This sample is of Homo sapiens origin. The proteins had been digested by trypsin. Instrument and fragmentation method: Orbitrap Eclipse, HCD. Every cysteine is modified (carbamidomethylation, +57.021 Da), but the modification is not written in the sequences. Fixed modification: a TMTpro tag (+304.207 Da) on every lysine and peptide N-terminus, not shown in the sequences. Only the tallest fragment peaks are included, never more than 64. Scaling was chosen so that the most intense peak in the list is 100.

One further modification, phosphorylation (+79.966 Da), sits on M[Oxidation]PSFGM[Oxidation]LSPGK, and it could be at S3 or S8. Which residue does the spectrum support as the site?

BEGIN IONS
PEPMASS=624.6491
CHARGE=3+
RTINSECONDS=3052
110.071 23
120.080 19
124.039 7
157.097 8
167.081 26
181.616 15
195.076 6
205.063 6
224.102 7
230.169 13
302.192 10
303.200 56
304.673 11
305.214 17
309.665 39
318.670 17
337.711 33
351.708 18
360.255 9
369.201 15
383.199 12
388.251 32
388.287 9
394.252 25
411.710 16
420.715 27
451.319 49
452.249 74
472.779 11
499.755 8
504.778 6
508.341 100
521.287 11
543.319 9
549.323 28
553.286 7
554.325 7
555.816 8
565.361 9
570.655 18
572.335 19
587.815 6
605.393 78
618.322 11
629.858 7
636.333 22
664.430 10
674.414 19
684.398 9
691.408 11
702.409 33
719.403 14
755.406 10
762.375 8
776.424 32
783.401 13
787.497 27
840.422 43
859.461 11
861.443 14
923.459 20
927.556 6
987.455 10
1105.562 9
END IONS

The modification is assigned to S8: M[Oxidation]PSFGM[Oxidation]LS[Phospho]PGK. Compatible with b3 at 636.333, b4 at 783.401 and b5 at 840.422: S8. Not compatible: S3.

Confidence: 0.99
Assigned peaks:
- y1 +K, 451.319
- y2 +G, 508.341
- y3 +P, 605.393
- y3^2, 303.200
- b1 +M[Oxidation], 452.249
- b3 +PS, 636.333
- b4 +F, 783.401
- b5 +G, 840.422
- b6 +M[Oxidation], 987.455
- y4-98, 674.414
- y4-98^2, 337.711
- y5-98, 787.497
- y5-98^2, 394.252
- b3-64, 572.335
- b3-18, 618.322
- b4-64, 719.403
- b5-64, 776.424
- b6-64, 923.459
- a4, 755.406
- int. GM[Oxidation], 205.063
- F immonium, 120.080
- whole tag, 305.214